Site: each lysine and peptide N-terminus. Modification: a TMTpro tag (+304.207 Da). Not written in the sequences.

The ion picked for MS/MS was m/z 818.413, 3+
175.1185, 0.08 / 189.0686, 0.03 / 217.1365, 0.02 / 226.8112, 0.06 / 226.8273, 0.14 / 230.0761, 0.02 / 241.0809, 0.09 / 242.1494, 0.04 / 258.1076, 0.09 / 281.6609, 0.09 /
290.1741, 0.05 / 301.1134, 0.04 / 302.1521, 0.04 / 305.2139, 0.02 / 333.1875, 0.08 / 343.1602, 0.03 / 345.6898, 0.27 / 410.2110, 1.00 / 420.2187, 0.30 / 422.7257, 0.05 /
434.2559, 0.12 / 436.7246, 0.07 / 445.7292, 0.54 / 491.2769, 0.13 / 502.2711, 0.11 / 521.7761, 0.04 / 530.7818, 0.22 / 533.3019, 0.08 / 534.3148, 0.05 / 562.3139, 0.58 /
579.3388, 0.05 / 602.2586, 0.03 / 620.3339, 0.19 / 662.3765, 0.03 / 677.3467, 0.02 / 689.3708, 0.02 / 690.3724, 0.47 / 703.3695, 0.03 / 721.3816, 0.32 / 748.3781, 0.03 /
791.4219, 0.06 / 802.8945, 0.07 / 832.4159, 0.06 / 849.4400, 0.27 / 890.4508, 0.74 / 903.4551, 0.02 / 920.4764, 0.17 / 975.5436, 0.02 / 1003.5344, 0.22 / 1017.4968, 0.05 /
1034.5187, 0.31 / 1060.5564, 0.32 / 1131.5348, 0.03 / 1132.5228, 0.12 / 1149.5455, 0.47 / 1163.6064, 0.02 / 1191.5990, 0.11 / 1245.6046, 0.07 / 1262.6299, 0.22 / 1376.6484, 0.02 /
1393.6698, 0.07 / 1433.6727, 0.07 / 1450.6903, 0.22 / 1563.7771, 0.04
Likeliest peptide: EGAQEALGMLDNAQTSISGTR
Conf.: secure, 99%
Molecular formula: C94[13C]7H170N28[15N]2O38S | Calculated monoisotopic mass: 2452.2189 Da | Bond coverage: 18 of 20 | Precursor neutral mass: 2452.217 Da | Residues the ladder does not order: E5-A6, G19-T20
Marked peaks:
m/z 175.1185: y1
m/z 333.1875: y3
m/z 420.2187: y4
m/z 533.3019: y5
m/z 620.3339: y6
m/z 721.3816: y7
m/z 849.4400: y8
m/z 920.4764: y9
m/z 1034.5187: y10
m/z 1149.5455: y11
m/z 1262.6299: y12
m/z 1393.6698: y13
m/z 1450.6903: y14
m/z 1563.7771: y15
m/z 434.2559: b1
m/z 491.2769: b2
m/z 562.3139: b3
m/z 690.3724: b4
m/z 890.4508: b6
m/z 1003.5344: b7
m/z 1060.5564: b8
m/z 1191.5990: b9
m/z 703.3695: y7-H2O
m/z 832.4159: y8-NH3
m/z 903.4551: y9-NH3
m/z 1017.4968: y10-NH3
m/z 1131.5348: y11-H2O
m/z 1132.5228: y11-NH3
m/z 1245.6046: y12-NH3
m/z 1376.6484: y13-NH3
m/z 1433.6727: y14-NH3
m/z 534.3148: a3
m/z 662.3765: a4
m/z 975.5436: a7
m/z 1163.6064: a9
m/z 189.0686: int. GM
m/z 230.0761: int. DN
m/z 242.1494: int. ALG
m/z 258.1076: int. QE
m/z 301.1134: int. DNA
m/z 302.1521: int. LGM
m/z 343.1602: int. LDN
m/z 305.2139: whole tag

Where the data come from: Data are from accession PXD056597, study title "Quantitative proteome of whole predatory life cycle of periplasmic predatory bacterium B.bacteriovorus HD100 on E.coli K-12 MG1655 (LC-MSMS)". Species sampled: Bdellovibrio bacteriovorus HD100. Cell pellets boiled in SDS/DTT, SP3 cleanup, trypsin digestion, TMTpro 18-plex labelling with pooled reference, high-pH reversed-phase prefractionation into 9 pools, nano-LC C18 DDA on Orbitrap with HCD. Conditions of this sample: strain: HD100 and K-12 MG1655; material: cell pellet; genotype: wild type; medium: Ca/HEPES buffer. Enzyme: trypsin. MS instrument: Orbitrap Fusion Lumos.